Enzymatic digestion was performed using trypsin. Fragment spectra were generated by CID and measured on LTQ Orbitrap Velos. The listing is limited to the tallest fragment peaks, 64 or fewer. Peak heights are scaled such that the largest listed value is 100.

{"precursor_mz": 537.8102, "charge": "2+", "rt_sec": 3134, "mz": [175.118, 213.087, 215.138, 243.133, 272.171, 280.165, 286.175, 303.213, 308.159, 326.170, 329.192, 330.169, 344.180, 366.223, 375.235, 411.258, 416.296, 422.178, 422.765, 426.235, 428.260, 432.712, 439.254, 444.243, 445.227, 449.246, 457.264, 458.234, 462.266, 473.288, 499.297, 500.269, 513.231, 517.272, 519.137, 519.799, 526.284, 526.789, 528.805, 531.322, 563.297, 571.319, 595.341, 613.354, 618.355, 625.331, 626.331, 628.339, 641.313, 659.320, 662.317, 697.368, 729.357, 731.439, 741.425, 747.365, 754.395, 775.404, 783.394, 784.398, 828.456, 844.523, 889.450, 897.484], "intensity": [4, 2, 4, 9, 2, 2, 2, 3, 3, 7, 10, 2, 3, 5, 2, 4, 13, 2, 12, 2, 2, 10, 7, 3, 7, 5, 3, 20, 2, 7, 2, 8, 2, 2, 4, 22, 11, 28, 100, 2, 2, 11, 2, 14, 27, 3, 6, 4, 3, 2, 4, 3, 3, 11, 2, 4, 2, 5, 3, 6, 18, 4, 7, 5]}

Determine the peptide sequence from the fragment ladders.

The precursor m/z of 537.8102 at charge 2+ translates to a neutral mass of 1073.606 Da.

y series | from C-terminus | start H2O + H+ (19.018):
y1 175.118: +156.100 = R
y2 303.213: +128.095 = K
y3 416.296: +113.083 = L/I
y4 531.322: +115.026 = D
y5 618.355: +87.033 = S
y6 731.439: +113.084 = L/I
y7 844.523: +113.084 = L/I
Remaining mass between the last y ion and MH+: 230.09 = a gap that fits E + T, or M + V (order open)

From a start of one proton (1.007), the b ions read from the N-terminal end:
b 344.180: +343.173 = a gap that this step does not resolve
b 457.264: +113.084 = L/I
b 659.320: +202.056 = a gap that fits D + S (order open)
From the end of the b ladder to the whole peptide (MH+, less water): 397.28 = a gap that this step does not resolve

Putting the steps together: [230.09]LLSDLKR. This is not a full sequence. Each L may be isoleucine.

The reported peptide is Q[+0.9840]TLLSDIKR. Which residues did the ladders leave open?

- Q[+0.9840]T: calculated 230.090, observed 230.09
Calculated mass 1073.608 Da; observed 1073.606 Da.

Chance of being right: 99%
Ion assignments:
175.118	y1
213.087	b2-18
215.138	int(TL)
303.213	y2
326.170	b3-18
344.180	b3
366.223	y6^2
416.296	y3
422.765	y7^2
439.254	b4-18
444.243	int(SDIK)
457.264	b4
473.288	y8^2
526.284	b5-18
528.805	parent-18^2
531.322	y4
618.355	y5
641.313	b6-18
659.320	b6
731.439	y6
754.395	b7-18
844.523	y7